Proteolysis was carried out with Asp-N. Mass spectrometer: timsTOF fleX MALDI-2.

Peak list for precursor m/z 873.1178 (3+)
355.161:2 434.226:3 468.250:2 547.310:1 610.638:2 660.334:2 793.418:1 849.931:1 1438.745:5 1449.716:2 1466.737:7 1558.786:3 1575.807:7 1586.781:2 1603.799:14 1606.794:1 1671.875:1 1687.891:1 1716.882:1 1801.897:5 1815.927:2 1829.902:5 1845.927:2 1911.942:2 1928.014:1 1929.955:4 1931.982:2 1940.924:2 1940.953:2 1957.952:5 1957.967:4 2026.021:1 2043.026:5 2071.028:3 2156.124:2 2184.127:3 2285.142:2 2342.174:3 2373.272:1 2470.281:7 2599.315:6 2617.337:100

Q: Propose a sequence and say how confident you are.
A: DEVRTGTYRQLFHPEQLITGKE (prob. 99%)

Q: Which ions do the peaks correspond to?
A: internal PEQ = 355.161; y4 = 434.226; y5 = 547.310; b11++ = 660.334; a12 = 1438.745; b12-NH3 = 1449.716; b12 = 1466.737; a13 = 1575.807; b13-NH3 = 1586.781; b13 = 1603.799; a15 = 1801.897; b15 = 1829.902; a16 = 1929.955; b16-NH3 = 1940.924; b16 = 1957.952; b17 = 2071.028; a18 = 2156.124; b18 = 2184.127; b19 = 2285.142; b20 = 2342.174; y20 = 2373.272; b21 = 2470.281; parent = 2617.337

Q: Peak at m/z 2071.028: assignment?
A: Ion b17 is the peak at m/z 2071.028: the first 17 residues (DEVRTGTYRQLFHPEQL), charge 1+.